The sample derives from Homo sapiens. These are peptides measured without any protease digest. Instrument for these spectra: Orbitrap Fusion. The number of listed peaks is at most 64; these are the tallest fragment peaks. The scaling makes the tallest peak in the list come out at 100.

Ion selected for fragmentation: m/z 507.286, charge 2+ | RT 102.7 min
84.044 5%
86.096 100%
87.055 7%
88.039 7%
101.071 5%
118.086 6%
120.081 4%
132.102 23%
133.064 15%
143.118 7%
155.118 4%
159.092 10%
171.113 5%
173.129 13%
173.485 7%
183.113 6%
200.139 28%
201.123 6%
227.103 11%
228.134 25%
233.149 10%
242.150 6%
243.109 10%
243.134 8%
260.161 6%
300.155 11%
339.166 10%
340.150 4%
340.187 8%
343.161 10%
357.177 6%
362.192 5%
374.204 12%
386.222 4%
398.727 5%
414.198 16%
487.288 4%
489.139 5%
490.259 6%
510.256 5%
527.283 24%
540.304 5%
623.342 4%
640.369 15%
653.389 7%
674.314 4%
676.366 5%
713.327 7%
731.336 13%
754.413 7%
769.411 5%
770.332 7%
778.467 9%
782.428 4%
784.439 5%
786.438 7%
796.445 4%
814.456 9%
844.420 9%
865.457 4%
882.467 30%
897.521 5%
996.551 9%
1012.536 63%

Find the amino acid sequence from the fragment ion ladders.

Precursor: m/z 507.286; charge: 2+; neutral mass: 1012.557 Da.

Take water plus a proton (19.018) as the start and read the y series from the C-terminus:
y1 132.102: +113.084 = L/I
y2 260.161: +128.059 = Q
y3 374.204: +114.043 = N
y4 487.288: +113.084 = L/I
y ion 786.438: +299.150 = possibly L/I + W
MH+ minus the last y ion: 227.13 = possibly A + R, or L/I + N, or Q + V

With a proton (1.007) as the starting point, the b ladder from the N-terminus reads:
b2 228.134: +227.127 = possibly A + R, or L/I + N, or Q + V
b3 343.161: +115.027 = D
b4 414.198: +71.037 = A
b5 527.283: +113.085 = L/I
b6 640.369: +113.086 = L/I
b7 754.413: +114.044 = N
b8 882.467: +128.054 = Q
Subtract the last b ion from the whole peptide (MH+, less water): 113.09 = L/I

That gives [227.127]DALLNQL; these steps do not settle the rest. Each L may be isoleucine.

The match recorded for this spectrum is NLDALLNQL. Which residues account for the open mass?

227.127 = NL (calculated 227.127)
Peptide mass: 1012.555 Da (calculated).

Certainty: 99%
Fragment ions:
  132.102 y1+
  260.161 y2+
  374.204 y3+
  487.288 y4+
  786.438 y7+
  228.134 b2+
  343.161 b3+
  414.198 b4+
  527.283 b5+
  640.369 b6+
  754.413 b7+
  882.467 b8+
  242.150 y2-H2O+
  243.134 y2-NH3+
  357.177 y3-NH3+
  769.411 y7-NH3+
  510.256 b5-NH3+
  623.342 b6-NH3+
  87.055 a1+
  200.139 a2+
  243.109 internal NQ
  300.155 internal LDA
  84.044 immonium Q-NH3
  86.096 immonium L/I
  88.039 immonium D
  101.071 immonium Q
Probably mixed in: SLPEIIETL (2+), giving b2+ 201.123, y2+ 233.149, y3+ 362.192, b5+ 540.304, b6+ 653.389, b7+ 782.428, y7+ 814.456